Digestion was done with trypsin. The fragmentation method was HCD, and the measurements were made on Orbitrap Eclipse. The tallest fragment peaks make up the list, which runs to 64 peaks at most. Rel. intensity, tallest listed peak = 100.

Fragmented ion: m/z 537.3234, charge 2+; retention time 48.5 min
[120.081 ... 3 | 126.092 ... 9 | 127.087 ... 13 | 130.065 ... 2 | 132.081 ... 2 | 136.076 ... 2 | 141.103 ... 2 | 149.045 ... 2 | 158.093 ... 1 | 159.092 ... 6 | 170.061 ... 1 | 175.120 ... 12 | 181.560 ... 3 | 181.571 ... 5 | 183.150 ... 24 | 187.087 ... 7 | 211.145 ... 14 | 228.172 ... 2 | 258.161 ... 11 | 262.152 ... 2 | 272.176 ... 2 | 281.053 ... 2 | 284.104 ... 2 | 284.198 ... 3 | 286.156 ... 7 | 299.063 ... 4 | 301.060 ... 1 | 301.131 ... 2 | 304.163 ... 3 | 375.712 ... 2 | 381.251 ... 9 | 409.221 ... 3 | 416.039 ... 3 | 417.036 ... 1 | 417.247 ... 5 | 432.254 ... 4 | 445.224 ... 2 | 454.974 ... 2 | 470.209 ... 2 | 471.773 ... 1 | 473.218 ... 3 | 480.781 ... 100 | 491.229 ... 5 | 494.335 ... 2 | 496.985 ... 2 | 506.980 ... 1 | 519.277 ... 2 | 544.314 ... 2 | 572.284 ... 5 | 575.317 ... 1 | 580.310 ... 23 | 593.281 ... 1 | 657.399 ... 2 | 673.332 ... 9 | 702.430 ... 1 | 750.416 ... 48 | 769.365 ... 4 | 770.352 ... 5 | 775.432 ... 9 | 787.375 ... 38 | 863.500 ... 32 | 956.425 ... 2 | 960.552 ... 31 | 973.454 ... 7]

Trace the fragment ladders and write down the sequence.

Precursor record: m/z 537.3234 | charge 2+ | neutral mass 1072.632 Da.

y ladder, read from the C-terminal end, beginning with water plus a proton (19.018):
y1 175.120: +156.102 = R
y2 304.163: +129.043 = E
y3 417.247: +113.084 = L/I
y4 580.310: +163.063 = Y
y? 750.416: +170.106 = tentatively A + V, or G + L/I, order unknown
y? 863.500: +113.084 = L/I
y? 960.552: +97.052 = P
Intact peptide (MH+) less the final y ion: 113.09 = L/I

The b series is read from the N-terminus and starts from a proton (1.007):
b2 211.145: +210.138 = tentatively L/I + P, order unknown
b? 494.335: +283.190 = a gap (residues unknown)
b? 657.399: +163.064 = Y
Taking water and the last b ion from MH+ leaves 398.23 = a gap (residues unknown)

Reading, N- to C-terminus: LPL[170.106 Da]YLER (unresolved stretches are given as masses). Read L as L or I.

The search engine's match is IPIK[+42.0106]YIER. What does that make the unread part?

Gap 170.106 -> K[+42.0106] (170.106)
Calculated mass 1072.628 Da; observed 1072.632 Da.

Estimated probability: 0.99
Peak annotations: 480.78: y7++; 750.42: y5; 863.50: y6; 960.55: y7; 183.15: a2; 580.31: y4; 211.15: b2; 175.12: y1; 381.25: int. PIK[+42.0106]; 126.09: imm(K(ac)-NH3); 417.25: y3; 432.25: y6++; 304.16: y2; 284.20: int. IK[+42.0106]; 657.40: b5; 136.08: imm(Y); 494.34: b4; 375.71: y5++; 544.31: int. PIK[+42.0106]Y; 471.77: y7-H2O++; 158.09: y1-NH3